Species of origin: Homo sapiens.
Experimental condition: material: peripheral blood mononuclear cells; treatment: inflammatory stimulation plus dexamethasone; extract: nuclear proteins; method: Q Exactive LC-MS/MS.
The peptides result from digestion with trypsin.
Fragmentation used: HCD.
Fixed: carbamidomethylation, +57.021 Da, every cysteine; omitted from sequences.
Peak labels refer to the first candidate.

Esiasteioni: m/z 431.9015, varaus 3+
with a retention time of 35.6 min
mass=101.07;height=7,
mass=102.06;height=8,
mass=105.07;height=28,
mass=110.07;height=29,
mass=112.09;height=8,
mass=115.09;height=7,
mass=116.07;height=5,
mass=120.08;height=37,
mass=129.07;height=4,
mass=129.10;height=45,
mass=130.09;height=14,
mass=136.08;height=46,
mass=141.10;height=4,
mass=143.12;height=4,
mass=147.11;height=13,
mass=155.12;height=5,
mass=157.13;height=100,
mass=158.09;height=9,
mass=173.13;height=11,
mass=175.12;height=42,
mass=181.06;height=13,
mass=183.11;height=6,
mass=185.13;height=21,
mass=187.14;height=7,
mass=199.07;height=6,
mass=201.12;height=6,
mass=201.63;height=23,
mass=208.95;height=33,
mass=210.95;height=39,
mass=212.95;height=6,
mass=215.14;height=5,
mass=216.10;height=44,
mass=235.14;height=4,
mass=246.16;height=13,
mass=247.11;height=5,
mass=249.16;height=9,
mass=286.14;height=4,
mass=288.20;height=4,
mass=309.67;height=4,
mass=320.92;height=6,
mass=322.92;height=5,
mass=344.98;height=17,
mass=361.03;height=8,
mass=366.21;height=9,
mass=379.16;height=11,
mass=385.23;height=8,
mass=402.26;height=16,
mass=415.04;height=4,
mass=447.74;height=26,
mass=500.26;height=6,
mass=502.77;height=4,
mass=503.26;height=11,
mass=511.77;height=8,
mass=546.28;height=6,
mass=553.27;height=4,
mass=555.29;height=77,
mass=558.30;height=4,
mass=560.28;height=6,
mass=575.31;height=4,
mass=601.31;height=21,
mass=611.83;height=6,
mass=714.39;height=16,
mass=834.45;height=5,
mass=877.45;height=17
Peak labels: a2 157.13, y9^2 555.29, imm Y 136.08, int(SQ) 216.10, y1 175.12, y7^2 447.74, y3^2 201.63, y5-NH3 601.31, b2 185.13, y7-NH3 877.45, y3 402.26, y6-NH3 714.39, y2 246.16, int(LS-CO) 173.13, y8-NH3^2 503.26, int(SQY) 379.16, y6^2 366.21, y1-NH3 158.09, y8^2 511.77, imm R-NH3 112.09, y3-NH3 385.23, imm Q 101.07, int(LT-CO) 187.14, y9-H2O^2 546.28, y10^2 611.83, int(LS) 201.12, int(LS-H2O) 183.11, y4-NH3 500.26, int(LT) 215.14, y5^2 309.67, y8-H2O^2 502.77
First choice: ALSQYLTDRAR (very strong, 99%)
Formula: C55H92N18O18
Calculated mass: 1292.6837 Da
Mass error: -0.8 ppm
Explained intensity: 60%
Taxon: Homo sapiens
Neutral mass: 1292.683 Da